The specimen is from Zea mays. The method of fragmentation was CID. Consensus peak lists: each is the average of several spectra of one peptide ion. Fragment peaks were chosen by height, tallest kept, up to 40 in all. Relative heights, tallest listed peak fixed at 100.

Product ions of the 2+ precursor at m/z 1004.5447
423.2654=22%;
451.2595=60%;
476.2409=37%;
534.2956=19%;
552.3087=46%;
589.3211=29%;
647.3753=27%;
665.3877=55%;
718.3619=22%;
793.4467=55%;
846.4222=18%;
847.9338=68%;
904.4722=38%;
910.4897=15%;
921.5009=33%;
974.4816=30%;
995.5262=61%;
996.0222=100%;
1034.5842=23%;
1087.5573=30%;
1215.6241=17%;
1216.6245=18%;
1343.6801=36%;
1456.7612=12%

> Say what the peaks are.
{"a4": 423.27, "b4": 451.26, "y4": 476.24, "b5-H2O": 534.30, "b5": 552.31, "y5": 589.32, "b6-H2O": 647.38, "b6": 665.39, "y6": 718.36, "b7": 793.45, "y7": 846.42, "y14++": 847.93, "y15++": 904.47, "b8": 921.50, "y8": 974.48, "precursor-H2O++": 995.53, "precursor-NH3++": 996.02, "b9": 1034.58, "y9": 1087.56, "y10": 1215.62, "y10 M+1": 1216.62, "y11": 1343.68, "y12": 1456.76}

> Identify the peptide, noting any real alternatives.
SLLHTIQQLQQELTEAR, 99%

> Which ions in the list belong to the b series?
b4, b5, b6, b7, b8 and b9.